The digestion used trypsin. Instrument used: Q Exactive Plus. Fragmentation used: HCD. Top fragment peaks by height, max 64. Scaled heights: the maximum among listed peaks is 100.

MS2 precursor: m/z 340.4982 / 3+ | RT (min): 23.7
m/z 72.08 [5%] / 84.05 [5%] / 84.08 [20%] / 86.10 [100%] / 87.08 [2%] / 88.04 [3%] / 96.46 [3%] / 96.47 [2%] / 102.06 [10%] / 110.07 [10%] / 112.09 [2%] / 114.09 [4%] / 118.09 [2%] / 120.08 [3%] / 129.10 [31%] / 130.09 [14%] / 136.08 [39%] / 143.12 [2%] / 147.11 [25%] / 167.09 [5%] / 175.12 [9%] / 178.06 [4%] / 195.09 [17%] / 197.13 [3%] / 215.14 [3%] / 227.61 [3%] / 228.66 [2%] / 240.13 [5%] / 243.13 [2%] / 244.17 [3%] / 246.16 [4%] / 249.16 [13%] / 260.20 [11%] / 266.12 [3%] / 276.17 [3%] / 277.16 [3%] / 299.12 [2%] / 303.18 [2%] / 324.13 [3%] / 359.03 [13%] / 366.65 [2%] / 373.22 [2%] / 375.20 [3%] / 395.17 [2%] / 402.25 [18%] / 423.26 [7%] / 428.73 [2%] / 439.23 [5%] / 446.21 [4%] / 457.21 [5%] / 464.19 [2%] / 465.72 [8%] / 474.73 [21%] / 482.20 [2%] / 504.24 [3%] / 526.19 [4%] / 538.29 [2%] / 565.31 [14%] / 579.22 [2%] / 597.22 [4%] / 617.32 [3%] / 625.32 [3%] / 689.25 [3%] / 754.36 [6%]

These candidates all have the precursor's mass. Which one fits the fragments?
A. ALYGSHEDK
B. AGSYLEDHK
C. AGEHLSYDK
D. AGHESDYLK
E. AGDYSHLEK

It's D: AGHESDYLK. Series b and y, matched ions: 2 for A, 3 for B, 5 for C, 13 for D and 3 for E.

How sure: 99%
Assignments: 147.11 y1 | 260.20 y2 | 423.26 y3 | 538.29 y4 | 625.32 y5 | 754.36 y6 | 446.21 y7++ | 474.73 y8++ | 266.12 b3 | 395.17 b4 | 482.20 b5 | 597.22 b6 | 299.12 b6++ | 129.10 y1-H2O | 130.09 y1-NH3 | 465.72 y8-H2O++ | 464.19 b5-H2O | 579.22 b6-H2O | 167.09 GH-CO internal | 195.09 GH internal | 249.16 YL-CO internal | 277.16 YL internal | 324.13 GHE internal | 84.05 imm(E-H2O) | 84.08 imm(K-NH3) | 86.10 imm(L/I) | 88.04 imm(D) | 102.06 imm(E) | 110.07 imm(H) | 136.08 imm(Y)